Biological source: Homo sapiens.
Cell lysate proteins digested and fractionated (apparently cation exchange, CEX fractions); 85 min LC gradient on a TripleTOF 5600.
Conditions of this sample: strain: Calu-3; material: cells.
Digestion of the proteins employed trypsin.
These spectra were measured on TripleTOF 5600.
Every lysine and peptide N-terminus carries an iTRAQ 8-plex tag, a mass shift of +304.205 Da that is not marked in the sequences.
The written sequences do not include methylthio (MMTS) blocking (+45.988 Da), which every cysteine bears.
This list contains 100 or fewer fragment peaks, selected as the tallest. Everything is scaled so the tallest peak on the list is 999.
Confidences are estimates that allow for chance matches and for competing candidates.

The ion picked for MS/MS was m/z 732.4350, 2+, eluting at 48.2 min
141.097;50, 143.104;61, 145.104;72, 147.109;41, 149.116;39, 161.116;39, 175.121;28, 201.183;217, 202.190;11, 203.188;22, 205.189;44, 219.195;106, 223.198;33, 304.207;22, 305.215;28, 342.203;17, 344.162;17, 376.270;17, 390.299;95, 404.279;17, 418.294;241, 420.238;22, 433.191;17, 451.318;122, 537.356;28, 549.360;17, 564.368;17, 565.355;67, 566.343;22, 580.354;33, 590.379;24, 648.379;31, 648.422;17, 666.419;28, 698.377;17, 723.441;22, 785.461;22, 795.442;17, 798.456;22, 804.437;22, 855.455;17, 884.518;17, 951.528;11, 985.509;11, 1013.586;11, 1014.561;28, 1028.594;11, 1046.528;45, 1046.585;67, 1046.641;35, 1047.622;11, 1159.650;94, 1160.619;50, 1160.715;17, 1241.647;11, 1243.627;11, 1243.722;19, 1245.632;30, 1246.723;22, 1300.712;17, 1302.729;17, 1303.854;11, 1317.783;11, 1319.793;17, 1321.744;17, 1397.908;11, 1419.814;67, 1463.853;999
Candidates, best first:
#1 IFTFAEK - 0.95
Modified residues: only the fixed ones
Calculated mass: 1462.8645 Da
Bonds covered: 5 of 6
From protein: Tyrosine--tRNA ligase, cytoplasmic (YARS1, P54577)
Residues: 191-197
Observed mass: 1462.855 Da
Order not fixed by the main ion series: F4-A5
Interpreted peaks: 451.318: y1, 580.354: y2, 798.456: y4, 1046.585: y6, 418.294: b1, 565.355: b2, 666.419: b3, 884.518: b5, 390.299: a1, 723.441: precursor-H2O 2+